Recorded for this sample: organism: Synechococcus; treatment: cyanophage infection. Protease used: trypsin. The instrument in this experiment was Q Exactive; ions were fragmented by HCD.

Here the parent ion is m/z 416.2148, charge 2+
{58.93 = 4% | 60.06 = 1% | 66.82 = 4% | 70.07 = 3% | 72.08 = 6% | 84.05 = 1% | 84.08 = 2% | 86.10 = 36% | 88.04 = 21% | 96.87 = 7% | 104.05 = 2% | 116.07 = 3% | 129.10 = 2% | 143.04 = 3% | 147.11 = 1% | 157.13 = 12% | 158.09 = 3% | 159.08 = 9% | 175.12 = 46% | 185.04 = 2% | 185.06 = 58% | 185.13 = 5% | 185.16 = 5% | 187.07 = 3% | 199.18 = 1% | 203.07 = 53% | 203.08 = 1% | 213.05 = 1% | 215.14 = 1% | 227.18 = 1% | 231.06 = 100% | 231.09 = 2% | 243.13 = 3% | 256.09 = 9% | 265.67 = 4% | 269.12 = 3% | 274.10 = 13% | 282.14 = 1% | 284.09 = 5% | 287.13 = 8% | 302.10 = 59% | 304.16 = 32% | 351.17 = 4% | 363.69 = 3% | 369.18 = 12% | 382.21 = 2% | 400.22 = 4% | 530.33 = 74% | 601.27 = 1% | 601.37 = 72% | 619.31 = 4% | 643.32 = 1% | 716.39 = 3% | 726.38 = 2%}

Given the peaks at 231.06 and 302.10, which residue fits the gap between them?
The gap comes to 71.04. The residue that fits is alanine (A), residue mass 71.04.

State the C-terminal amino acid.
Arginine, written R.

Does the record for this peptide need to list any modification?
No reportable modification.

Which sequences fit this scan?
DDALIER
Confidence: fairly confident, 95%

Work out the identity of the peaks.
y1 175.12, y2 304.16, y4 530.33, y4++ 265.67, y5 601.37, y6 716.39, b2 231.06, b3 302.10, y1-NH3 158.09, y2-NH3 287.13, y3-NH3 400.22, b2-H2O 213.05, b3-H2O 284.09, a1 88.04, a2 203.07, a3 274.10, AL-CO internal 157.13, DA-CO internal 159.08, AL internal 185.13, DA internal 187.07, LI-CO internal 199.18, IE-CO internal 215.14, LI internal 227.18, IE internal 243.13, imm. E-H2O 84.05, imm. L/I 86.10

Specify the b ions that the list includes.
b2 and b3.

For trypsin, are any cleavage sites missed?
Zero.